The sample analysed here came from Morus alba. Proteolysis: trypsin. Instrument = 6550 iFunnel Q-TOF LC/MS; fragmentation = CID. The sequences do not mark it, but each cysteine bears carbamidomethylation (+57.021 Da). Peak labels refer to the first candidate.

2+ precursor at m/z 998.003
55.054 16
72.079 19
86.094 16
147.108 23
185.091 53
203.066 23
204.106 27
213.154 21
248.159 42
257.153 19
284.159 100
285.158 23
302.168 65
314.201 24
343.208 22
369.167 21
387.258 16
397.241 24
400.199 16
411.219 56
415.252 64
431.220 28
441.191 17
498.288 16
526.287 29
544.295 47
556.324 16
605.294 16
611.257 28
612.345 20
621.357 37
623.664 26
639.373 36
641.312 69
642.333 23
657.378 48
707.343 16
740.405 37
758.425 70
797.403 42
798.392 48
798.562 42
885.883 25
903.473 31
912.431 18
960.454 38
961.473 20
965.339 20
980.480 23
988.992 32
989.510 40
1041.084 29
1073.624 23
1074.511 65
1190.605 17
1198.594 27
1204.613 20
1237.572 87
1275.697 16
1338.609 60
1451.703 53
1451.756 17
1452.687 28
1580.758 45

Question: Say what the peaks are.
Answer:
y_2 +TK: 248.159
y_3 +Y: 411.219
y_5 +TE: 641.312
y_7 +GV: 797.403
y_8 +Y: 960.454
y_9 +N: 1074.511
y_10 +Y: 1237.572
y_11 +T: 1338.609
y_12 +L: 1451.703
y_13 +E: 1580.758
b_3 +TTV: 302.168
b_4 +L: 415.252
b_5 +E: 544.295
b_6 +L: 657.378
b_7 +T: 758.425
b_10 +YNY: 1198.594
b_2-H2O: 185.091
b_3-H2O: 284.159
b_4-H2O: 397.241
b_5-H2O: 526.287
b_6-H2O: 639.373
b_7-H2O: 740.405
b_8-H2O: 903.473
a_4: 387.258
p-H2O(2+): 988.992
imm(V): 72.079
imm(L/I): 86.094

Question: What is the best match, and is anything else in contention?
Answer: TTVLELTYNYGVTEYTK (99%)